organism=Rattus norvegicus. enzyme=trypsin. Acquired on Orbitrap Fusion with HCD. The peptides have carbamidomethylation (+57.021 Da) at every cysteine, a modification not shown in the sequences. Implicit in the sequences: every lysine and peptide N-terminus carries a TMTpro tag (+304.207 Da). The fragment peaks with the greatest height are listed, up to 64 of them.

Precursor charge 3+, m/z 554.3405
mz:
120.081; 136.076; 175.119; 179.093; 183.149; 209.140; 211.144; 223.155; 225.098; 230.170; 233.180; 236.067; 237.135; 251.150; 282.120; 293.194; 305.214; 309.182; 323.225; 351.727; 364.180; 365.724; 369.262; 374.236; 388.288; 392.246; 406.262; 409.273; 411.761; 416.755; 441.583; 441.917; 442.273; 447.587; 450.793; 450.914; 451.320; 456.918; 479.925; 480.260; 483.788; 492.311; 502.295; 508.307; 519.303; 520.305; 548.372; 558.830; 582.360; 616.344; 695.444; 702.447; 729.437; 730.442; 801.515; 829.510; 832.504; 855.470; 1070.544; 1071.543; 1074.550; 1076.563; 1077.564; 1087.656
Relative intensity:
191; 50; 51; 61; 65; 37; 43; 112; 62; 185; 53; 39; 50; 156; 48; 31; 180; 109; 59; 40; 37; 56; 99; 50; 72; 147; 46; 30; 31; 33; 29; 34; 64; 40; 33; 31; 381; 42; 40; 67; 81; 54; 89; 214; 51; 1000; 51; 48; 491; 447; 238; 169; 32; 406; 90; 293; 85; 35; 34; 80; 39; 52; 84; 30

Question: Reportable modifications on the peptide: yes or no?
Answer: No, none.

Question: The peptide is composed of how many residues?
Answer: 9 residues long.

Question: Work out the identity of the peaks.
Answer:
mz,ion
183.149,internal-PL-CO
209.140,internal-VH-CO
211.144,internal-PL
223.155,internal-HL-CO
237.135,internal-VH
251.150,internal-HL
305.214,intact tag
392.246,b1
416.755,y4^2
451.320,y1
483.788,b6^2
492.311,a2
502.295,b2-H2O
520.305,b2
582.360,y2
695.444,y3
702.447,a4
730.442,b4
801.515,a5
829.510,b5
832.504,y4

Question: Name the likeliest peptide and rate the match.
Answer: SQPLVHLMK
Conf.: almost certain
Alternative assignments: none

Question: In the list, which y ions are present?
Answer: y1, y2, y3 and y4.

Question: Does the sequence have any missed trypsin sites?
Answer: Count: 0.